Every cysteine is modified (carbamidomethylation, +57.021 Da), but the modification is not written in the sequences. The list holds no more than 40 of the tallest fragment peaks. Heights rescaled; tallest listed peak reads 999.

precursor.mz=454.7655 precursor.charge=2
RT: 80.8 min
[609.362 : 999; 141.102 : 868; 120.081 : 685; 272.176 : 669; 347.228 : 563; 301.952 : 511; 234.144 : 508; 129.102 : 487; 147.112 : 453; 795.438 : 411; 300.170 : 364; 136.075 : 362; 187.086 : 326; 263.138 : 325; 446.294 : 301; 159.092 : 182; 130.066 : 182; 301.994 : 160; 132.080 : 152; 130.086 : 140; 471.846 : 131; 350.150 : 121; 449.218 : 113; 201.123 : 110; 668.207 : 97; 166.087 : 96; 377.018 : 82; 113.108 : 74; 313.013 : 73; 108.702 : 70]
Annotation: 147.112 [y1], 234.144 [y2], 347.228 [y3], 446.294 [y4], 609.362 [y5], 795.438 [y6], 300.170 [b2], 129.102 [y1-18], 130.086 [y1-17], 272.176 [a2], 201.123 [int LS], 263.138 [int YV], 350.150 [int WY], 449.218 [int WYV], 136.075 [immonium Y], 159.092 [immonium W]
Interpretation: LWYVLSK [99%]
PTMs: none
Elemental formula: C46H69N9O10
Calculated monoisotopic mass: 907.5167 Da
Matched intensity: 64%
Cleavages seen: 6 of 6
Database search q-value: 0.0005
Measured neutral mass: 907.516 Da

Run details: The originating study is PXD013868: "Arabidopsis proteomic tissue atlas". organism=Arabidopsis thaliana. Sample conditions: strain: Columbia-0; genotype: wild type. The sample was digested using trypsin. Fragmentation was carried out by HCD, with Q Exactive HF as the instrument.